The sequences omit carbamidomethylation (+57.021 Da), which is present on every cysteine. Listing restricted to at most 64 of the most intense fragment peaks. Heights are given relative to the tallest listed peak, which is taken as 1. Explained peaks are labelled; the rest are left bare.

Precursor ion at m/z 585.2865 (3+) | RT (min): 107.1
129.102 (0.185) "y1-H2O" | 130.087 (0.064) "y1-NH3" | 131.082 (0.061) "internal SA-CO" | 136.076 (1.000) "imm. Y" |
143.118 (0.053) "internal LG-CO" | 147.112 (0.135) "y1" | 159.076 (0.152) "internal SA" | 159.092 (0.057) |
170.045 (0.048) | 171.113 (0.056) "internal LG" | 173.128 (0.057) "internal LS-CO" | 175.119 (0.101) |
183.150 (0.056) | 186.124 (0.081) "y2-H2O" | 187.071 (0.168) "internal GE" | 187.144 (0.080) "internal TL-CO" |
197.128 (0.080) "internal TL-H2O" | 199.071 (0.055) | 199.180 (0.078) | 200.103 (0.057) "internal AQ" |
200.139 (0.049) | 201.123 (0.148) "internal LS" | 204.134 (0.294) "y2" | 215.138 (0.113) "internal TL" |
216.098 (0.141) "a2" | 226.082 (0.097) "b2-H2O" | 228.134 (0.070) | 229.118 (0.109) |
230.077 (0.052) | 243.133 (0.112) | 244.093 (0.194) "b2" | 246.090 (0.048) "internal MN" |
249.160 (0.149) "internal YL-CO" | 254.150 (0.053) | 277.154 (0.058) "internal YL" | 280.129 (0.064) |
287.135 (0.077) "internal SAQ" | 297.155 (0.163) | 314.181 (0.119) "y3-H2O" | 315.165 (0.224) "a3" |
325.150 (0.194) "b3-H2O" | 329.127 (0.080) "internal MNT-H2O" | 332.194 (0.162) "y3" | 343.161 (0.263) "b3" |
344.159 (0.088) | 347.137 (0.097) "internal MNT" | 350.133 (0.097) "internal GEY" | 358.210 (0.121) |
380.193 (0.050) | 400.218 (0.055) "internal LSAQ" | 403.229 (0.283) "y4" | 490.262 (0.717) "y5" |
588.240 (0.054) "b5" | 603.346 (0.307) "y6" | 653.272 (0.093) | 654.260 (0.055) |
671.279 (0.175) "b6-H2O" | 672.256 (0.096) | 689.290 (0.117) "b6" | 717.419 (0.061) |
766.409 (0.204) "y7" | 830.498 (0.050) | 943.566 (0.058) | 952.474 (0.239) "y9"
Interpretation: ENVMNTLGEYLSAQGK (0.99)
Mass error: +1.4 ppm
Cleavages seen: 12 of 15
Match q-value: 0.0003
Precursor neutral mass: 1752.838 Da

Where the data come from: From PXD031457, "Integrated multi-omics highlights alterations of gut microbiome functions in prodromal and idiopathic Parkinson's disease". Conditions of this sample: organism: human gut metagenome; material: feces. Digestion: trypsin. Source instrument: Q Exactive HF.